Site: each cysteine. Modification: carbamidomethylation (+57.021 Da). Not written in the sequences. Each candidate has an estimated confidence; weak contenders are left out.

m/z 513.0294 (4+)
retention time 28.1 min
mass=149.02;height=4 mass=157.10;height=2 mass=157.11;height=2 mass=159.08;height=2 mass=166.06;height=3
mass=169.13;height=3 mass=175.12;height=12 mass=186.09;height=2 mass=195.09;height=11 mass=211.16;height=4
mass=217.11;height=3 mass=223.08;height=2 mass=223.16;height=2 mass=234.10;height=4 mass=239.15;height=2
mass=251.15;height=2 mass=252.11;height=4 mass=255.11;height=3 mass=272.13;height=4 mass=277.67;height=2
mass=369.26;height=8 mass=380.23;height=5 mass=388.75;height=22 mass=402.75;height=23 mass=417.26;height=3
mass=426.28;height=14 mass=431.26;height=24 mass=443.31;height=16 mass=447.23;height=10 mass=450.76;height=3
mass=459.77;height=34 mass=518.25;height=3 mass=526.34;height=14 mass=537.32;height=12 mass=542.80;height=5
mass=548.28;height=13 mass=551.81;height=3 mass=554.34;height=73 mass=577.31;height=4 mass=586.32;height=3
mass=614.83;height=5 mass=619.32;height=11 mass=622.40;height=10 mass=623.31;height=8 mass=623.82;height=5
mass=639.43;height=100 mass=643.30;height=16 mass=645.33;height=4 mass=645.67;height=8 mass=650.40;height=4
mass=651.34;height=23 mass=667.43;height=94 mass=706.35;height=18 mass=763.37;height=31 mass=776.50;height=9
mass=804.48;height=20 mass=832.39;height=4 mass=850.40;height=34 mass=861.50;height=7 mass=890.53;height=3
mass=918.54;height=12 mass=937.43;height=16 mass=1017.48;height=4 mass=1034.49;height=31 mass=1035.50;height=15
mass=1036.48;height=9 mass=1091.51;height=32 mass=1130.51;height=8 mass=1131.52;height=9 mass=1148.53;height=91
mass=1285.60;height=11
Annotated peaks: 175.12 is y1 +R, 623.31 is y11++, 554.34 is b6, 277.67 is b6++, 667.43 is b7 +I, 804.48 is b8 +H, 402.75 is b8++, 918.54 is b9 +N, 459.77 is b9++, 157.11 is y1-H2O, 537.32 is b6-NH3, 650.40 is b7-NH3, 450.76 is b9-H2O++, 526.34 is a6, 639.43 is a7, 890.53 is a9, 426.28 is internal RIGV
ID: GRIGVAIHNLAT(ph)GARIGHR (probable, 90%)
Modified residues: phosphorylation on T12
Mass error: -1.0 ppm
Cleavages seen: 5 of 18
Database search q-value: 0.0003
Protein's organism: Klebsiella pneumoniae
Neutral mass: 2048.088 Da
Order not shown by the fragments: G1-A6, L10-H18

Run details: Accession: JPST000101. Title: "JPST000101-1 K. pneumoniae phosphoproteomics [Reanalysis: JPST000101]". The sample analysed here came from Klebsiella pneumoniae. Recorded for this sample: extract: phosphopeptide enrichment. Peptides were produced with trypsin as the protease. Which instrument? TripleTOF 5600.